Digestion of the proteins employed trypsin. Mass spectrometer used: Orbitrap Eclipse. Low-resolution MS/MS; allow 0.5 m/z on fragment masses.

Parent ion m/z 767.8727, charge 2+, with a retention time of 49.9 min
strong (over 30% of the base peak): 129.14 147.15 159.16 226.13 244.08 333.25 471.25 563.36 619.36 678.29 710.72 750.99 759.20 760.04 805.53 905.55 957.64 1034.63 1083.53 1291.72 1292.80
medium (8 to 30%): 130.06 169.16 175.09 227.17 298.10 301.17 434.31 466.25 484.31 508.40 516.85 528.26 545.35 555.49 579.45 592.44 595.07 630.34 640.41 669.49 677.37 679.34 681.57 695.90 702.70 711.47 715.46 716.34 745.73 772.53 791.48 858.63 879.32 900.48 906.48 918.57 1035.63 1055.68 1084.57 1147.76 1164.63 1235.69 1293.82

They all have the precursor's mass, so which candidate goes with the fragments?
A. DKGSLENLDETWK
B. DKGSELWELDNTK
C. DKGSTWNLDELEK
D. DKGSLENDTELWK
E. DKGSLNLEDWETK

Answer A: DKGSLENLDETWK. Per candidate, the matched b and y ions number 14 for A, 9 for B, 7 for C, 12 for D and 10 for E.

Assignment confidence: 0.99
Fragment assignments: 129.14 [y1-H2O], 147.15 [y1], 159.16 [imm(W)], 226.13 [b2-H2O], 244.08 [b2], 301.17 [b3], 333.25 [y2], 434.31 [y3], 484.31 [b5-NH3], 545.35 [y4-H2O], 563.36 [y4], 630.34 [b6], 678.29 [y5], 679.34 [y5 13C], 710.72 [y12^2], 759.20 [p-H2O^2], 791.48 [y6], 905.55 [y7], 906.48 [y7 13C], 1034.63 [y8], 1035.63 [y8 13C], 1083.53 [b10-H2O], 1147.76 [y9], 1291.72 [y11], 1292.80 [y11 13C]